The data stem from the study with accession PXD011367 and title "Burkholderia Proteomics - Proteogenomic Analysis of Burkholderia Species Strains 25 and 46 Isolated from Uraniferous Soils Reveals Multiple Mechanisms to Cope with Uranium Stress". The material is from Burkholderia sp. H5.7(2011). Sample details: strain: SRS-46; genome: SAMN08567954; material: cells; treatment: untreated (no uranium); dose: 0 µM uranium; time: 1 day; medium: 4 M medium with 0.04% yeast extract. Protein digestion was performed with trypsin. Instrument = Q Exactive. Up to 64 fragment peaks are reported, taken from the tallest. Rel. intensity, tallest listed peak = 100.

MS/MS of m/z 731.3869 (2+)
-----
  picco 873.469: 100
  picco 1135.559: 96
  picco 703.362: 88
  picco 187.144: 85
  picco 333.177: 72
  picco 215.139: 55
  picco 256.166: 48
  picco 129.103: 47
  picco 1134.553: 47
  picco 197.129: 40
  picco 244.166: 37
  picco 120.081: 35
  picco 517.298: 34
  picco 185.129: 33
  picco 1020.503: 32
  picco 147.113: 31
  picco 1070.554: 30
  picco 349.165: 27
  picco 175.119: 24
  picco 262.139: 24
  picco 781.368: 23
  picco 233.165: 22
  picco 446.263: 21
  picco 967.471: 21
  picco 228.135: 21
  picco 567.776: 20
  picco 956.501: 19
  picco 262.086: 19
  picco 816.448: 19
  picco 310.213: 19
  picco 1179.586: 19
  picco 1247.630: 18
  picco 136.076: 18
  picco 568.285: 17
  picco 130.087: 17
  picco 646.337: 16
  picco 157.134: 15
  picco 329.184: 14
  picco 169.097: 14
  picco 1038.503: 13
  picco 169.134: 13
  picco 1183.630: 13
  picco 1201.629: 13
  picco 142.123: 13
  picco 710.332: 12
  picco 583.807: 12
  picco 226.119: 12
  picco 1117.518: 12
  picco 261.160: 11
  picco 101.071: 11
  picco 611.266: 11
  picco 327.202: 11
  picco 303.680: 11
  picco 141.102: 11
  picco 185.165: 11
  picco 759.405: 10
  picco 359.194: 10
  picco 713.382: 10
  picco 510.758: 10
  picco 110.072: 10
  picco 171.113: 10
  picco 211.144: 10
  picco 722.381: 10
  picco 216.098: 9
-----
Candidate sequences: {"ITLNM(+15.99)GLGEAIADK": 0.99}
Elemental formula: C62H108N16O22S
Calculated mass: 1460.7545 Da
Share of listed intensity explained: 65%
Observed mass: 1460.759 Da
Residues the ladder does not order: I1-T2
Labelled peaks:
873.469 y9
703.362 y7
187.144 a2
333.177 y3
215.139 b2
256.166 AIA internal
129.103 y1-18
1134.553 y11
197.129 b2-18
517.298 y5
185.129 AI internal
1020.503 y10
147.113 y1
1070.554 y11-64
262.139 y2
446.263 y4
228.135 LN internal
567.776 y11^2+
956.501 y10-64
262.086 NM(+15.99) internal
816.448 y8
310.213 b3-18
1247.630 y12
130.087 y1-17
646.337 y6
157.134 AI-28 internal
329.184 TLN internal
1183.630 y12-64
1117.518 y11-17
759.405 b7
510.758 y10^2+
171.113 GL internal
722.381 precursor-18^2+